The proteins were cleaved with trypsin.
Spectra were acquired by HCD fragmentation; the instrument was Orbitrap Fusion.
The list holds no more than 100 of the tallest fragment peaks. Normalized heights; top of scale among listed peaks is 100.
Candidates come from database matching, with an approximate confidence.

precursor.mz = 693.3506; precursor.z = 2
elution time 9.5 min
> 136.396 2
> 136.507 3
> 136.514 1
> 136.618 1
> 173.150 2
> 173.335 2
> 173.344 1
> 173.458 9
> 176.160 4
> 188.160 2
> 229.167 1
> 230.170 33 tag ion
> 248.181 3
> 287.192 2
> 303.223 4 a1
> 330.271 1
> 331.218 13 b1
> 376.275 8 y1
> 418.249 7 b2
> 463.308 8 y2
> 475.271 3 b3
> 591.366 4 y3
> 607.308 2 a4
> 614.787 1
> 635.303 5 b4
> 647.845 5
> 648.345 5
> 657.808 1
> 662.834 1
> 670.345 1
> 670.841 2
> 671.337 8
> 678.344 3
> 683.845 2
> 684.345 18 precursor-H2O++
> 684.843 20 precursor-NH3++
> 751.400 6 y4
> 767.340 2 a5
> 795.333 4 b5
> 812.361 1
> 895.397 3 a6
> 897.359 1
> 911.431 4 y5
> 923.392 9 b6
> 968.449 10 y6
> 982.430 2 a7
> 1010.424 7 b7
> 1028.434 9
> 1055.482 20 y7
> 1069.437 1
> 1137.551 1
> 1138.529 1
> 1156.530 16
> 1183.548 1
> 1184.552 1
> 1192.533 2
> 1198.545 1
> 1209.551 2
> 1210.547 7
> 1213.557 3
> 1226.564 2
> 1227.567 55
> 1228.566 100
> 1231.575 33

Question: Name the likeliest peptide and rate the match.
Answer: (+229.16)-TSGC(+57.02)C(+57.02)QSK(+229.16) (0.99)

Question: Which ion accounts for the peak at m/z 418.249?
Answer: m/z 418.249, ion b2, the first 2 residues (TS), charge 1+.

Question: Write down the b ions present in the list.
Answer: b1, b2, b3, b4, b5, b6 and b7.

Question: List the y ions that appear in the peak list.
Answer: y1, y2, y3, y4, y5, y6 and y7.